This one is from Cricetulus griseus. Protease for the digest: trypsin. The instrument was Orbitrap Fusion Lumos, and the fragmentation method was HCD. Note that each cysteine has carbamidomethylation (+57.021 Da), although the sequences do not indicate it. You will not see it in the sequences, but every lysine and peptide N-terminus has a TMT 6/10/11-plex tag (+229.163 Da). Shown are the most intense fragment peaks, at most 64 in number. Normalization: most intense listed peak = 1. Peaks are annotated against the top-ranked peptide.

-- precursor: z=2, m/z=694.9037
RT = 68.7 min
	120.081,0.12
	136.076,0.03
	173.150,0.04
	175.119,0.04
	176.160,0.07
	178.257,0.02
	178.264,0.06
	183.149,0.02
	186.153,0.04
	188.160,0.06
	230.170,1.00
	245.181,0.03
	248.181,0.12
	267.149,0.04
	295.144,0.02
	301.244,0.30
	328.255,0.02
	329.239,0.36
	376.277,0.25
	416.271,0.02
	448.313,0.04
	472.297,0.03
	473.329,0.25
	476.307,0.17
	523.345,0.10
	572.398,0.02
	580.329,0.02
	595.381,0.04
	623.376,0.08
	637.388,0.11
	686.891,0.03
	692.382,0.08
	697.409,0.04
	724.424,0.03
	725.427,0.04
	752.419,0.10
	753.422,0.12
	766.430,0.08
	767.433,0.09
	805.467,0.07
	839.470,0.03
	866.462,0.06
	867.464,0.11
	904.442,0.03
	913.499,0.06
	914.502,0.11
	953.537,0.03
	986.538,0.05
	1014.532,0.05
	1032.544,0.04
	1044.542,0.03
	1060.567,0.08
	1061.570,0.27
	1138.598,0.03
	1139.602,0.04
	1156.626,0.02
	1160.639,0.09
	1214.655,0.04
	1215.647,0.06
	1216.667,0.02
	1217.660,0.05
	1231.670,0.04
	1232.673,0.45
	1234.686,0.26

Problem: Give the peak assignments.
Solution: {"y1": 376.277, "y2": 523.345, "y3": 637.388, "y4": 766.430, "y5": 913.499, "y6": 1060.567, "b1": 329.239, "b2": 476.307, "b3": 623.376, "b4": 752.419, "b5": 866.462, "a1": 301.244, "a2": 448.313, "a3": 595.381, "a4": 724.424, "F immonium": 120.081, "intact tag": 230.170}

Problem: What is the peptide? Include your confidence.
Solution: VFFENFK (confident, 99%)

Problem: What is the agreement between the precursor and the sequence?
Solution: We calculate m/z 694.9026, so the error is +1.6 ppm.

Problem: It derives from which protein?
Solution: Periaxin (I79_012400, G3HNQ7), residues 183 to 189 (not unique: other genes encoding it, 2).